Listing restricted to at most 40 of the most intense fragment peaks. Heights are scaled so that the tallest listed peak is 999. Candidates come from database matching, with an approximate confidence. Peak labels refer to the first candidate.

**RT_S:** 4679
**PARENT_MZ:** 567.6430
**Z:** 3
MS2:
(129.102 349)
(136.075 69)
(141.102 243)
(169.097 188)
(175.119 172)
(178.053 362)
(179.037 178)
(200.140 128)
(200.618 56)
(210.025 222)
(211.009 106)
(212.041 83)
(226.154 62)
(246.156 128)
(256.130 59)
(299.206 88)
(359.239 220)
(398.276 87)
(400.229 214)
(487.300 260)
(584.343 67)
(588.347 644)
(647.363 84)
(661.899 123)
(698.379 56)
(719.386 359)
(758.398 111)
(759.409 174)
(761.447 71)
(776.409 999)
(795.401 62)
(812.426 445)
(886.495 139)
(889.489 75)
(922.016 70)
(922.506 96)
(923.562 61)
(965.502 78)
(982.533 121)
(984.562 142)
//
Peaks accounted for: b3-H2O++ 141.102 | y1 175.119 | b2 200.140 | y2 246.156 | b3 299.206 | y3 359.239 | b4 398.276 | y4 487.300 | b6 584.343 | y5 588.347 | b8 698.379 | y6 719.386 | y7-H2O 758.398 | y7 776.409 | b9-NH3 795.401 | b9 812.426 | y8 889.489 | b11-NH3 965.502 | b11 982.533
Candidate peptides:
- AKVVGEGGNLGMTQLAR (prob. 99%)
Modified residues: none
Elemental formula: C71H125N23O23S
Explained intensity: 60%
Bond coverage: 13 of 16
Source protein: NAD-specific glutamate dehydrogenase (gdhB, Q9HZE0)
Location: 1133-1149
Order taken from the database: A1-K2, G5-E6

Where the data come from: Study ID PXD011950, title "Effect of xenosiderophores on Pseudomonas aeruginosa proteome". Biological source: Pseudomonas aeruginosa PAO1. Sample conditions: strain: PAO1; material: cell lysate; medium: iron-starvation medium. Enzymatic digestion was performed using trypsin. Acquisition was done on Q Exactive.